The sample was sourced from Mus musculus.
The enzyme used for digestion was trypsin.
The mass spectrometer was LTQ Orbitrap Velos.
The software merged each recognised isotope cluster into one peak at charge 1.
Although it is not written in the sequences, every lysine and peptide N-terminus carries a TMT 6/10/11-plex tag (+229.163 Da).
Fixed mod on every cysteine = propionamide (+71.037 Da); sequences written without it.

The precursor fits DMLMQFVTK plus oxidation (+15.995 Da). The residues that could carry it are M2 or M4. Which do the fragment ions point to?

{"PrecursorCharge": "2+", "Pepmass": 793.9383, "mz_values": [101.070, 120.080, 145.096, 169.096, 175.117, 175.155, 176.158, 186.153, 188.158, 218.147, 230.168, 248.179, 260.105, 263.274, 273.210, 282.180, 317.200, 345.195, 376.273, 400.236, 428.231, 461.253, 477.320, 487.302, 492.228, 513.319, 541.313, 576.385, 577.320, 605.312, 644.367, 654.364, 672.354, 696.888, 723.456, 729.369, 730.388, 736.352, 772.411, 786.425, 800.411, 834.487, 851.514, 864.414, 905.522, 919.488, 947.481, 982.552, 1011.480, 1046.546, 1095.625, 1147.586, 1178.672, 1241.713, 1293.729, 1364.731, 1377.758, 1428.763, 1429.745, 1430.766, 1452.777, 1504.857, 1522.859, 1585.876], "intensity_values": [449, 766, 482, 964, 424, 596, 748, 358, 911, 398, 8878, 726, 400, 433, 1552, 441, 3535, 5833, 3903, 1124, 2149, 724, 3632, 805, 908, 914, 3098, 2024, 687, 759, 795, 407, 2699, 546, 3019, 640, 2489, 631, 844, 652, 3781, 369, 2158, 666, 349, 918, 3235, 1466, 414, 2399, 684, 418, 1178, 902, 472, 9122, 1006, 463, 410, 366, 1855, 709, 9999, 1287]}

What is seen for b2 at 492.228, b3 at 605.312 and y6 at 982.552 fits M2 and does not fit M4. It is on M2, making the peptide DM(ox)LMQFVTK.

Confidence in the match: confident, 99%
Ions assigned: 376.273 y1; 477.320 y2; 576.385 y3; 723.456 y4; 851.514 y5; 982.552 y6; 1095.625 y7; 345.195 b1; 492.228 b2; 605.312 b3; 736.352 b4; 864.414 b5; 1011.480 b6; 834.487 y5-NH3; 1178.672 y8-CH4SO; 428.231 b2-CH4SO; 541.313 b3-CH4SO; 672.354 b4-CH4SO; 800.411 b5-CH4SO; 947.481 b6-CH4SO; 1046.546 b7-CH4SO; 1147.586 b8-CH4SO; 317.200 a1; 577.320 a3; 101.070 Imm-Q; 120.080 Imm-F; 230.168 intact tag